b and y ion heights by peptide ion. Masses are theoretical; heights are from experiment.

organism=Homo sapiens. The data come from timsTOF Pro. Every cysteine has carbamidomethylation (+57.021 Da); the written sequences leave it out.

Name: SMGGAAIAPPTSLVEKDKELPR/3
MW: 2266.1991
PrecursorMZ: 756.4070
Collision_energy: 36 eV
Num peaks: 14
404.160 62 b5
475.197 60 b6
588.281 12 b7
642.393 44 y5
659.318 69 b8
756.425 58 y13++
804.951 87 y14++
840.470 84 y15++
885.515 91 y7
897.012 100 y16++
932.531 83 y17++
1014.558 19 y8
1025.071 44 y20++
1226.710 8 y10

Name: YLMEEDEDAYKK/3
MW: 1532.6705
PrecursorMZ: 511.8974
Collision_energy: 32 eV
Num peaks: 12
275.208 52 y2
277.155 42 b2
438.271 31 y3
499.227 34 y8++
509.308 100 y4
537.238 31 b4
624.335 26 y5
629.269 40 y10++
753.378 65 y6
868.405 19 y7
997.447 69 y8
1126.490 18 y9

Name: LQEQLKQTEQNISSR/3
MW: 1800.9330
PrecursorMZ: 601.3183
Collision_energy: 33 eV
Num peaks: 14
242.150 81 b2
371.193 88 b3
462.267 76 y4
576.310 40 y5
595.810 85 y10++
704.369 26 y6
780.902 87 y13++
833.411 78 y7
934.459 100 y8
969.536 48 b8
1062.517 37 y9
1098.579 68 b9
1190.612 38 y10
1303.696 53 y11

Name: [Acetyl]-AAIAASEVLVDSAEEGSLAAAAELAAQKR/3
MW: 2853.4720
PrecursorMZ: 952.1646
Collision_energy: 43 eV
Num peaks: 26
298.176 42 b3
303.214 31 y2
369.213 100 b4
440.250 49 b5
502.310 37 y4
527.282 31 b6
550.315 40 y11++
656.325 25 b7
755.393 29 b8
807.926 24 y16++
815.473 31 y7
843.444 33 y17++
868.477 21 b9
886.510 8 y8
886.961 28 y18++
944.474 38 y19++
967.546 3 b10
994.008 35 y20++
1028.585 37 y10
1050.550 45 y21++
1099.622 18 y11
1100.084 34 y22++
1208.122 18 y24++
1243.640 28 y25++
1279.159 39 y26++
1485.802 18 y15

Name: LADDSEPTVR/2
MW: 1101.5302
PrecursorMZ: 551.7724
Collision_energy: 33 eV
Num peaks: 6
472.288 100 y4
601.330 40 y5
688.362 56 y6
803.389 22 y7
918.416 99 y8
989.453 62 y9

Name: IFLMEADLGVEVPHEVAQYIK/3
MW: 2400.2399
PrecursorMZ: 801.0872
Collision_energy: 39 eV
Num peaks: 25
374.244 39 b3
423.260 37 y3
494.267 58 y8++
542.793 51 y9++
551.319 33 y4
592.327 32 y10++
622.356 45 y5
634.327 24 b5
706.383 26 y12++
721.424 21 y6
734.893 47 y13++
791.435 61 y14++
820.391 36 b7
850.467 35 y7
884.467 49 y16++
933.475 38 b8
948.989 100 y17++
987.526 21 y8
1014.509 38 y18++
1071.051 23 y19++
1071.532 30 b19++
1084.579 83 y9
1144.585 31 y20++
1183.647 37 y10
1312.690 15 y11

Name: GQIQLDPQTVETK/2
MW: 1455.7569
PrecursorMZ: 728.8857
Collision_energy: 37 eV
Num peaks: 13
299.171 43 b3
377.203 82 y3
427.230 40 b4
540.314 42 b5
577.319 56 y5
655.341 39 b6
705.378 35 y6
802.430 100 y7
917.457 45 y8
981.500 47 b9
1030.542 40 y9
1158.600 35 y10
1271.684 48 y11

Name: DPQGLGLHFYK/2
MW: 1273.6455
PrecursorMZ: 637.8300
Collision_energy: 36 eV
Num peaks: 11
310.176 100 y2
398.167 51 b4
457.245 34 y3
568.273 78 b6
594.303 91 y4
681.357 55 b7
764.409 65 y6
877.493 73 y7
934.515 96 y8
965.484 66 b9
1062.573 71 y9

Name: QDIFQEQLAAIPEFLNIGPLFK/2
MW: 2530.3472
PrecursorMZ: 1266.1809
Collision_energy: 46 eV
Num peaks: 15
504.245 34 b4
504.318 42 y4
561.340 83 y5
632.304 51 b5
761.346 79 b6
788.466 100 y7
889.405 47 b7
901.551 42 y8
1002.489 40 b8
1048.619 82 y9
1073.526 54 b9
1144.563 42 b10
1257.647 53 b11
1274.714 28 y11
1529.873 43 y14

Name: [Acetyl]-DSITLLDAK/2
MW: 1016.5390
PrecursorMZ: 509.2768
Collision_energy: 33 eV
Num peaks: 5
358.161 23 b3
446.261 43 y4
559.345 31 y5
660.393 100 y6
773.477 52 y7

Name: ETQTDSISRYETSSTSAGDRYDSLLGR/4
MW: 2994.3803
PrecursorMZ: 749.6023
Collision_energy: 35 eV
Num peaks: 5
576.294 77 y10++
611.812 100 y11++
655.328 74 y12++
749.368 18 y14++
907.929 46 y17++

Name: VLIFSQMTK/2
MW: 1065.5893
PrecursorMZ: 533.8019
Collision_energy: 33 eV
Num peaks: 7
213.160 87 b2
326.244 85 b3
379.201 42 y3
594.292 34 y5
741.360 73 y6
854.444 100 y7
967.528 56 y8